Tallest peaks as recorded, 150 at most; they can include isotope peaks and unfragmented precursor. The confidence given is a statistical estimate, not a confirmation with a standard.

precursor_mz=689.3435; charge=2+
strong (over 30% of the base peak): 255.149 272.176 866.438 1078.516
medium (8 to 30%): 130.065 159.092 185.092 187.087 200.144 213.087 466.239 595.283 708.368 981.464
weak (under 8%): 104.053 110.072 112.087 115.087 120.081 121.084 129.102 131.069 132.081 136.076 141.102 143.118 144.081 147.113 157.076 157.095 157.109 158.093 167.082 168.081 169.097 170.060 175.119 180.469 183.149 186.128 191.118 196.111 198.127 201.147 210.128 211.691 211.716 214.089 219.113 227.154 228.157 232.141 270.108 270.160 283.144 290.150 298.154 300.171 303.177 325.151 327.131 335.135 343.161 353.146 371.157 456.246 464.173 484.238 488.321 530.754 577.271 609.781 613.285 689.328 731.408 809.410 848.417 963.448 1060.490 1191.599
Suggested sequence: WLPDGTIEYAGR
Probability: 99%
Organism: Bacillus subtilis | Precursor neutral mass: 1376.672 Da | Residues the ladder does not order: none
Ion assignments: 175.119 -> y1; 232.141 -> y2; 303.177 -> y3; 466.239 -> y4; 595.283 -> y5; 708.368 -> y6; 809.410 -> y7; 866.438 -> y8; 981.464 -> y9; 1078.516 -> y10; 1191.599 -> y11; 300.171 -> b2; 157.109 -> y1-H2O; 158.093 -> y1-NH3; 577.271 -> y5-H2O; 963.448 -> y9-H2O; 530.754 -> y10-H2O++; 272.176 -> a2; 185.092 -> int(PD-CO); 213.087 -> int(PD); 270.108 -> int(PDG); 371.157 -> int(PDGT); 484.238 -> int(PDGTI); 613.285 -> int(PDGTIE); 112.087 -> imm R-NH3; 136.076 -> imm Y; 159.092 -> imm W; 214.089 -> int(PD) iso1

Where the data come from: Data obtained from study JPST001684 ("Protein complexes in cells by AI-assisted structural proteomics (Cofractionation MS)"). Organism(s): Bacillus subtilis subsp. subtilis str. 168. Recorded for this sample: strain: 168. For digestion, trypsin was used. These spectra were measured on Q Exactive.